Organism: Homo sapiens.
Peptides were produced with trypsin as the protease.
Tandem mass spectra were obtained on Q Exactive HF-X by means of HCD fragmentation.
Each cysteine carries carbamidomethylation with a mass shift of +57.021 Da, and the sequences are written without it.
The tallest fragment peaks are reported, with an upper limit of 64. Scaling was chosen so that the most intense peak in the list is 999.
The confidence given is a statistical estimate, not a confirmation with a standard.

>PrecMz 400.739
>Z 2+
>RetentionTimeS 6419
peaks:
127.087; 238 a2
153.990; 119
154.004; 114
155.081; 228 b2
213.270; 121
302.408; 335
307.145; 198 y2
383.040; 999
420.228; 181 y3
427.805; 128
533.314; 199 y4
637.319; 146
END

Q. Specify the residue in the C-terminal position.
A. Lysine (K)

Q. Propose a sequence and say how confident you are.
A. GPLIICK (90%); alternatively GPLLICK (5%)

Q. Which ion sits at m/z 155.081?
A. The identity of the m/z 155.081 peak is b2: the first 2 residues (GP), charge 1+.

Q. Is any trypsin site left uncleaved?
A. Missed sites: 0.

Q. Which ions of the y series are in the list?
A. y2, y3 and y4.

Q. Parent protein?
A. Ceruloplasmin (CP, P00450), residues 195 to 201 (other genes whose proteins hold it: 1).